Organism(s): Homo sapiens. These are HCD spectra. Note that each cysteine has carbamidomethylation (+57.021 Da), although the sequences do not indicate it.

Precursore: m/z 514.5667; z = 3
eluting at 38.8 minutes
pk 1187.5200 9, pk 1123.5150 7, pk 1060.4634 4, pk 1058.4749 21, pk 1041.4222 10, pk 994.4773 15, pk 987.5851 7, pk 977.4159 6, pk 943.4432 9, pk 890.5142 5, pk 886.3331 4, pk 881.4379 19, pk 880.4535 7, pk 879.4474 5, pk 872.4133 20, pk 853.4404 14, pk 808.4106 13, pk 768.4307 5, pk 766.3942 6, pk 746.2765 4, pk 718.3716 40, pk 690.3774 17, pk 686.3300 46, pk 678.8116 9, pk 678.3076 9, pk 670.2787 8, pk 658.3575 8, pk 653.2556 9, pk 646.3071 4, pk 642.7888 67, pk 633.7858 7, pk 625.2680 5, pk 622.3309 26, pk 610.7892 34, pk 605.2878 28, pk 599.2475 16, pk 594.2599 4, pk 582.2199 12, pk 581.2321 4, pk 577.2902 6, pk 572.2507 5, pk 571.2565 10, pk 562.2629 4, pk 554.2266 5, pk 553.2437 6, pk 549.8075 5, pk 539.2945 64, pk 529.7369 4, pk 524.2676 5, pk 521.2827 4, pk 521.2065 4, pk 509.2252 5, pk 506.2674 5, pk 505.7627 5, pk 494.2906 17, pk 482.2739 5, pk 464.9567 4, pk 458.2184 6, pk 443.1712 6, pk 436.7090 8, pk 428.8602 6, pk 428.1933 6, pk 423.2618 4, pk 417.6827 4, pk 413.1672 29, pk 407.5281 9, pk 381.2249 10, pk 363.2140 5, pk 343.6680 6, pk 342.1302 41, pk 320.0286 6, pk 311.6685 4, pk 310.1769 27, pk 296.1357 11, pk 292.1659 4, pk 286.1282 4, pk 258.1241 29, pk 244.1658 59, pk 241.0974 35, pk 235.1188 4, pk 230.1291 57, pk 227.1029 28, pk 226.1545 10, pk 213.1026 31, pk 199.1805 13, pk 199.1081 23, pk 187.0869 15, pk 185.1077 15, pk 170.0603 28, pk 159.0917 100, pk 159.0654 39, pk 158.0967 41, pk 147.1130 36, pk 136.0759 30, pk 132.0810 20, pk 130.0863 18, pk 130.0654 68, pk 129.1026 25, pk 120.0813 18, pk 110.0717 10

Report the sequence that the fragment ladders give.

The precursor at m/z 514.5667 with charge 3+ has a neutral mass of 1540.678 Da.

y series (read from the C-terminus; start 19.018, water plus a proton):
y1 147.1130: +128.0952 = K
y2 244.1658: +97.0528 = P
y3 381.2249: +137.0591 = H
y4 482.2739: +101.0490 = T
y5 539.2945: +57.0206 = G
y6 686.3300: +147.0355 = M(+15.99)
y7 872.4133: +186.0833 = W
y8 943.4432: +71.0299 = A
y9 1058.4749: +115.0317 = D
y10 1187.5200: +129.0451 = E
Subtract the last y ion from the whole peptide (MH+): 354.17 = a gap, left open

Beginning at a proton (1.007), read the b ions from the N-terminus:
b2 258.1241: +257.1168 = a gap that may be A + W, or E + Q (this step gives no order)
b(n) 599.2475: +341.1234 = a gap, left open
b(n) 670.2787: +71.0312 = A

Joining the ladders at b 258.1241 and y 1187.5200: 97.05 = P

The steps fix (257.1168 Da)PEDAWM(ox)GTHPK, where a mass stands for residues that they leave open.

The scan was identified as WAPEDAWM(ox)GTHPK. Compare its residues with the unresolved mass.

257.1168 Da is WA, whose residues add up to 257.116.
Total: 1540.677 Da calculated, 1540.678 Da from the precursor.

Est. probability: 99%
Matched peaks:
- Imm-H, 110.0717
- y1-18, 129.1026
- y1-17, 130.0863
- y1, 147.1130
- Imm-W, 159.0917
- y2-18, 226.1545
- a2, 230.1291
- y2, 244.1658
- b2, 258.1241
- internal GTH, 296.1357
- y6-64^2, 311.6685
- internal PED, 342.1302
- y6^2, 343.6680
- y3-18, 363.2140
- y3, 381.2249
- internal APED, 413.1672
- y7-17^2, 428.1933
- y11^3, 428.8602
- y7^2, 436.7090
- internal M(ox)GTH, 443.1712
- y4, 482.2739
- y5-18, 521.2827
- y9^2, 529.7369
- y5, 539.2945
- y10-64^2, 562.2629
- b5-18, 581.2321
- y10^2, 594.2599
- b5, 599.2475
- y11-64^2, 610.7892
- y6-64, 622.3309
- y11-18^2, 633.7858
- y11^2, 642.7888
- y12-64^2, 646.3071
- b6, 670.2787
- y12^2, 678.3076
- y12^2 13C, 678.8116
- y6, 686.3300
- y7-64, 808.4106
- y7, 872.4133
- y8-64, 879.4474
- y8, 943.4432
- y9-64, 994.4773
- y9, 1058.4749
- y10-64, 1123.5150
- y10, 1187.5200